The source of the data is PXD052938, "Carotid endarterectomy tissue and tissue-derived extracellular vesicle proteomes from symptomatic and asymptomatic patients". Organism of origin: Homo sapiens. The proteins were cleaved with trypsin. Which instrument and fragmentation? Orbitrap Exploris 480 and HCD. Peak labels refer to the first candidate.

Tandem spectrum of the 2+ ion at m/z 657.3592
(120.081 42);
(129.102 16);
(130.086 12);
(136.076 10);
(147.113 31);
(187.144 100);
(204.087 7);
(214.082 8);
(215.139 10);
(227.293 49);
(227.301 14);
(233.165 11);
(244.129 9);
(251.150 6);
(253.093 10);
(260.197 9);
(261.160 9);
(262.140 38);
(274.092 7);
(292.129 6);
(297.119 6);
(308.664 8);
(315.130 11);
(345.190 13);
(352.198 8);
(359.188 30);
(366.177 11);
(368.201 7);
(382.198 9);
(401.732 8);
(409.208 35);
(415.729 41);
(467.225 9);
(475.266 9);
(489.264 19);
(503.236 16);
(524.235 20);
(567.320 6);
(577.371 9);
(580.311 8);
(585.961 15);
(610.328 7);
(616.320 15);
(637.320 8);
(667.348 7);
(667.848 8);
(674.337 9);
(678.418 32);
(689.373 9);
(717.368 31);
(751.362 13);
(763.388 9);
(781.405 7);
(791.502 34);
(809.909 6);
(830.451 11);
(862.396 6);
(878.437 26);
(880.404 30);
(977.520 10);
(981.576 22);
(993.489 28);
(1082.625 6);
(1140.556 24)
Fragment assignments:
147.113: y1
260.197: y2
577.371: y5
678.418: y6
791.502: y7
981.576: y8
1082.625: y9
129.102: y1-18
130.086: y1-17
214.082: b3-18
315.130: b4-18
120.081: imm F
Likeliest peptide: GSSTW[Trp->Kynurenin]LTAFVLK (confidence 90%)
PTMs: oxidation to kynurenine on W5; Calculated monoisotopic mass: 1312.7027 Da; Precursor mass error: +0.9 ppm; Organism: Homo sapiens; Neutral mass: 1312.704 Da